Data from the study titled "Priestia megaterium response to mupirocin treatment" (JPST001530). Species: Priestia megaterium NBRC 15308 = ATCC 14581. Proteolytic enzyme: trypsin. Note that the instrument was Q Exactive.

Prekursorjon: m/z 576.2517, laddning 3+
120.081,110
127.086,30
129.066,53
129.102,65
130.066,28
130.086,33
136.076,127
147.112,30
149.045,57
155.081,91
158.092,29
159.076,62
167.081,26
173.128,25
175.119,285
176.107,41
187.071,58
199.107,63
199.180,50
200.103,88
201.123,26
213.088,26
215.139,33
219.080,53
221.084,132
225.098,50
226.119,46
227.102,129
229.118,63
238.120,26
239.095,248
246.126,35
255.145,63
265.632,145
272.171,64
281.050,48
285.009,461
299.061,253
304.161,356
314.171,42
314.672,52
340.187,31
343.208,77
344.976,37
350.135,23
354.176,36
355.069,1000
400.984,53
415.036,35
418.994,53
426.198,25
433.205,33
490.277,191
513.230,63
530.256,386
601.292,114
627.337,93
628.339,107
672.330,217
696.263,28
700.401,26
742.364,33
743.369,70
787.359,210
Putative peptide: GAAM(ox)AYDMIDAAPEER
Match confidence: 65%
Other contenders: GAAMAYDM(ox)IDAAPEER (prob. 35%)
The site of the modification is ambiguous.
Source protein: Elongation factor Tu (tuf, A0A0B6AH72) | Position in protein: 43-58 | Observed mass: 1725.733 Da
Labelled peaks, taking the likeliest candidate:
120.081,110 (none)
127.086,30 (none)
129.066,53 (b2)
129.102,65 (none)
130.066,28 (none)
130.086,33 (none)
136.076,127 (imm. Y)
147.112,30 (none)
149.045,57 (none)
155.081,91 (none)
158.092,29 (y1-NH3)
159.076,62 (none)
167.081,26 (none)
173.128,25 (none)
175.119,285 (y1)
176.107,41 (none)
187.071,58 (none)
199.107,63 (none)
199.180,50 (none)
200.103,88 (b3)
201.123,26 (none)
213.088,26 (none)
215.139,33 (none)
219.080,53 (none)
221.084,132 (none)
225.098,50 (none)
226.119,46 (none)
227.102,129 (none)
229.118,63 (none)
238.120,26 (none)
239.095,248 (none)
246.126,35 (none)
255.145,63 (none)
265.632,145 (y4^2)
272.171,64 (none)
281.050,48 (none)
285.009,461 (none)
299.061,253 (none)
304.161,356 (y2)
314.171,42 (none)
314.672,52 (none)
340.187,31 (none)
343.208,77 (none)
344.976,37 (none)
350.135,23 (internal AYD)
354.176,36 (b5-CH4SO)
355.069,1000 (none)
400.984,53 (none)
415.036,35 (none)
418.994,53 (none)
426.198,25 (none)
433.205,33 (y3)
490.277,191 (none)
513.230,63 (y4-NH3)
530.256,386 (y4)
601.292,114 (y5)
627.337,93 (none)
628.339,107 (none)
672.330,217 (y6)
696.263,28 (b7)
700.401,26 (none)
742.364,33 (none)
743.369,70 (none)
787.359,210 (y7)